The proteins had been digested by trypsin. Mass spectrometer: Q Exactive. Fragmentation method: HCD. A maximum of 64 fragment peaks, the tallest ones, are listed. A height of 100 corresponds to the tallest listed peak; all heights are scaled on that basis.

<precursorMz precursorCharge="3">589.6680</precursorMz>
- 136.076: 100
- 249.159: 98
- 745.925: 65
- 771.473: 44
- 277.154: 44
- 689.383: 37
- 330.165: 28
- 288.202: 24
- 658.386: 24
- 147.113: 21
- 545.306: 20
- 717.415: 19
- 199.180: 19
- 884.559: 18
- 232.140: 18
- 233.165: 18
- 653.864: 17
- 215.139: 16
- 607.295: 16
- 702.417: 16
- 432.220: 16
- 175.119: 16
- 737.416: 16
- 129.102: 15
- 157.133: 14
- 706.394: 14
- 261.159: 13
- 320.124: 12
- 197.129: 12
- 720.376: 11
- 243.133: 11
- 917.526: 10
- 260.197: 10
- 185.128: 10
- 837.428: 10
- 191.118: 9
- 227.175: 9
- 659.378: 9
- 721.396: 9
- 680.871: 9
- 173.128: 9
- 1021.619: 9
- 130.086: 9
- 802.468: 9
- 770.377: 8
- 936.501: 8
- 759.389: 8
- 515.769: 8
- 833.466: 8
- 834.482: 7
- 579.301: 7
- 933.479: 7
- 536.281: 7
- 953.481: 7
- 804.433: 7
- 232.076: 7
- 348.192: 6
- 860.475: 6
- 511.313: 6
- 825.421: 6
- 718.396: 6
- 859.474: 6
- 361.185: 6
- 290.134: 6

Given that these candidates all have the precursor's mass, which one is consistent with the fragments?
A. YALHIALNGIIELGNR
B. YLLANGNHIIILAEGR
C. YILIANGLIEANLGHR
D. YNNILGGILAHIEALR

B, which is YLLANGNHIIILAEGR. b and y ions with a match: 4 for A, 15 for B, 5 for C and 3 for D.

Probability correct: 0.99
Assignments:
- 136.076: imm Y
- 157.133: internal LA-CO
- 175.119: y1+
- 185.128: internal LA
- 199.180: internal LL-CO
- 227.175: internal LL
- 232.140: y2+
- 249.159: a2+
- 277.154: b2+
- 361.185: y3+
- 432.220: y4+
- 511.313: y9++
- 545.306: y5+
- 653.864: y12++
- 658.386: y6+
- 680.871: y13-NH3++
- 689.383: y13++
- 737.416: y14-NH3++
- 745.925: y14++
- 771.473: y7+
- 802.468: y15++
- 884.559: y8+
- 1021.619: y9+